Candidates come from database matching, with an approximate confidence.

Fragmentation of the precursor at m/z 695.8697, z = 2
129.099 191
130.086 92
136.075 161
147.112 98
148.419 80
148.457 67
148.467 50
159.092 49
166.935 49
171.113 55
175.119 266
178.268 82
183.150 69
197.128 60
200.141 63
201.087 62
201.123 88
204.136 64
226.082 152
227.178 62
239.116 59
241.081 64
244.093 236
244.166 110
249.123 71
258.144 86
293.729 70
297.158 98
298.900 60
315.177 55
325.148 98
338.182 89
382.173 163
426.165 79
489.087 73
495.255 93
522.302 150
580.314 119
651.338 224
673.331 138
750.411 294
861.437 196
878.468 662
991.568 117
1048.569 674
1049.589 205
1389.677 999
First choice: ENVGLQVEAIYR [0.99]
Calculated mass: 1389.7252 Da
Precursor error: -0.3 ppm
Matched intensity: 52%
Cleavages seen: 9 of 11
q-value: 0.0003
Observed mass: 1389.725 Da
Fragment matches: 175.119 [y1], 338.182 [y2], 522.302 [y4], 651.338 [y5], 750.411 [y6], 878.468 [y7], 991.568 [y8], 1048.569 [y9], 244.093 [b2], 861.437 [y7-NH3], 226.082 [b2-H2O], 325.148 [b3-H2O], 382.173 [b4-H2O], 495.255 [b5-H2O], 171.113 [internal GL], 201.087 [internal EA], 136.075 [imm. Y]

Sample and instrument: The sample: organism: Cuerna striata; material: spermatostyles (pooled from several males); extract: SDS-PAGE gel slice, in-gel tryptic digest; fraction: gel slice 3. Digestion: trypsin. Instrument = Orbitrap Fusion Lumos.